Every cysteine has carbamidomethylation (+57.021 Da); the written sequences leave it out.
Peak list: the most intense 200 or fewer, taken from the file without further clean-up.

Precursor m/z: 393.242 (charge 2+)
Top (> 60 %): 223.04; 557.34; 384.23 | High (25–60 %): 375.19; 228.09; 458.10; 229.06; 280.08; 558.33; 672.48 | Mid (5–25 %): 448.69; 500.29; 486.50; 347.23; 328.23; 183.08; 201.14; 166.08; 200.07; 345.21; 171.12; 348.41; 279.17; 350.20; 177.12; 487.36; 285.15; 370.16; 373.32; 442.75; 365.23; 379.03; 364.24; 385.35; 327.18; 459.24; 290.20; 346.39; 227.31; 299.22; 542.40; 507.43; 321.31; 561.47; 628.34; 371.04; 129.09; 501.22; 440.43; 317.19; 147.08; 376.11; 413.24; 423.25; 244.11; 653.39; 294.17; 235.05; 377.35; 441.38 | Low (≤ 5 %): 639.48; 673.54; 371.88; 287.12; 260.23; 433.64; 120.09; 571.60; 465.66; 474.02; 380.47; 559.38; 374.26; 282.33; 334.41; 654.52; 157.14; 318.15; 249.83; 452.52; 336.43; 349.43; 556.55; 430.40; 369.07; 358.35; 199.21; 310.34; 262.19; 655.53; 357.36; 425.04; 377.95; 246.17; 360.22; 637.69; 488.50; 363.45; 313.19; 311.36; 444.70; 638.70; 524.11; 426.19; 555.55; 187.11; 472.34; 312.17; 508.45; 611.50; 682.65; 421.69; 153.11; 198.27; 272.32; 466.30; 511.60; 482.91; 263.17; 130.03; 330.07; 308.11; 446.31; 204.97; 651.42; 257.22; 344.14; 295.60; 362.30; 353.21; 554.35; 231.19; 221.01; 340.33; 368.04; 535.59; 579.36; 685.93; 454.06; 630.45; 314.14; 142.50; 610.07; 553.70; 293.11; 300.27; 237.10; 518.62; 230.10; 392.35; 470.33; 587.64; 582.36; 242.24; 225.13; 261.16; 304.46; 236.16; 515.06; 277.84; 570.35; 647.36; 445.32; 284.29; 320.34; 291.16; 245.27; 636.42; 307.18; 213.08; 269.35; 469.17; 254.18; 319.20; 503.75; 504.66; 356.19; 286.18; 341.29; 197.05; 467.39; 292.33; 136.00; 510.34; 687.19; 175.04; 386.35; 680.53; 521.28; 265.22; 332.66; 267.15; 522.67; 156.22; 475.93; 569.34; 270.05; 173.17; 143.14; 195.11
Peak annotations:
- 147.08: y1 +K
- 244.11: y2 +P
- 345.21: y3 +T
- 458.10: y4 +L
- 557.34: y5 +V
- 279.17: y5(2+)
- 672.48: y6 +D
- 328.23: b3 +LDV
- 542.40: b5 +LT
- 201.14: a2
- 384.23: precursor-H2O(2+)
- 459.24: y4 iso1
- 558.33: y5 iso1
- 673.54: y6 iso1
Proposed peptide: LDVLTPK (firm, 99%)
Molecular formula: C36H64N8O11; Calculated mass: 784.4695 Da; Cleavages seen: 6 of 6; Source protein: Acetylglutamate kinase (argB, P68729); Position in protein: 191-197; Order not fixed by the main ion series: none

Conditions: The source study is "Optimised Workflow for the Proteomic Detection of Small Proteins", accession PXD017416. Taxon: Bacillus subtilis subsp. subtilis str. 168. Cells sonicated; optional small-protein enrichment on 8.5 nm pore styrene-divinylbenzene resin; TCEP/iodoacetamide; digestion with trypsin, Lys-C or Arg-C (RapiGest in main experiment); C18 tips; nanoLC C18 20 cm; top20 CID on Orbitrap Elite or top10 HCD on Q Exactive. Conditions of this sample: strain: 168 trp+; material: cells (intracellular proteins); extract: Lys-C digest; method: LTQ Orbitrap Elite, CID. The enzyme used for digestion was trypsin. Fragmentation = CID. Fragment tolerance: 0.5 m/z.